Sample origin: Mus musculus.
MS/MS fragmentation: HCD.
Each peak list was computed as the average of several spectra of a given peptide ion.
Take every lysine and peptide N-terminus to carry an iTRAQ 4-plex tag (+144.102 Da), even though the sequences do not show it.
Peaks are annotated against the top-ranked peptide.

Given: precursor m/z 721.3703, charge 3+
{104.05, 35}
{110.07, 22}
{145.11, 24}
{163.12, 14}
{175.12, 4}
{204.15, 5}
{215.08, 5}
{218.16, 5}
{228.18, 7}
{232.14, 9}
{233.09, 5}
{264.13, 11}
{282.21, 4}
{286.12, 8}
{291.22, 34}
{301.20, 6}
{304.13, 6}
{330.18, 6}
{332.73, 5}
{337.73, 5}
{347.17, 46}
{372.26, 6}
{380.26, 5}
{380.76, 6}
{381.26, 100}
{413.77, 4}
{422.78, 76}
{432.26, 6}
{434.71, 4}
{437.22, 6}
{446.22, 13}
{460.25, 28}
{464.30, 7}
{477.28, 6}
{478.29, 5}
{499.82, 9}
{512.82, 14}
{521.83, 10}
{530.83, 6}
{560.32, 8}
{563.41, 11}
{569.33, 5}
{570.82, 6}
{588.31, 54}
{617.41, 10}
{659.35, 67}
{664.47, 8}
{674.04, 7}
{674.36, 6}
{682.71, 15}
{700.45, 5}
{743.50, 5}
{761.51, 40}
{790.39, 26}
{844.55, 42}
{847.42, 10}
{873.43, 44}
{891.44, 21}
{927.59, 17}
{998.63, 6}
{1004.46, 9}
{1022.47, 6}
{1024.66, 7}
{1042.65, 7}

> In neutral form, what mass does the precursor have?
With 1.00728 as the proton mass, (m/z − 1.00728) × 3 = 2161.089 Da.

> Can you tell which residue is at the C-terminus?
Lysine, i.e. K.

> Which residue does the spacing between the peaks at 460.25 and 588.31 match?
That is a gap of 128.06, so it matches glutamine (Q) (residue mass 128.06).

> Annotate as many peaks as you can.
291.22 y1 +K; 563.41 y2 +K; 282.21 y2^2; 664.47 y3 +T; 332.73 y3^2; 761.51 y4 +P; 381.26 y4^2; 570.82 y7^2 +PTT[Phospho]; 232.14 b1 +S; 347.17 b2 +D; 460.25 b3 +L; 588.31 b4 +Q; 659.35 b5 +A; 790.39 b6 +M; 891.44 b7 +T; 1022.47 b8 +M; 743.50 y4-H2O; 372.26 y4-H2O^2; 844.55 y5-H3PO4; 422.78 y5-H3PO4^2; 1042.65 y7-H3PO4; 521.83 y7-H3PO4^2; 873.43 b7-H2O; 1004.46 b8-H2O; 204.15 a1; 432.26 a3; 560.32 a4; 215.08 MT-H2O internal; 233.09 MT internal; 286.12 AMT-H2O internal; 304.13 AMT internal; 104.05 Imm-M; 145.11 tag ion

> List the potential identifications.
{"SDLQAMTMPTT[Phospho]PTKK": "high"}

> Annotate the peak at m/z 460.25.
The ion b3 gives the peak at m/z 460.25; it corresponds to the first 3 residues (SDL), charge 1+.

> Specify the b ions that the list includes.
b1, b2, b3, b4, b5, b6, b7 and b8.

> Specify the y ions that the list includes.
y1, y2, y3, y4 and y7.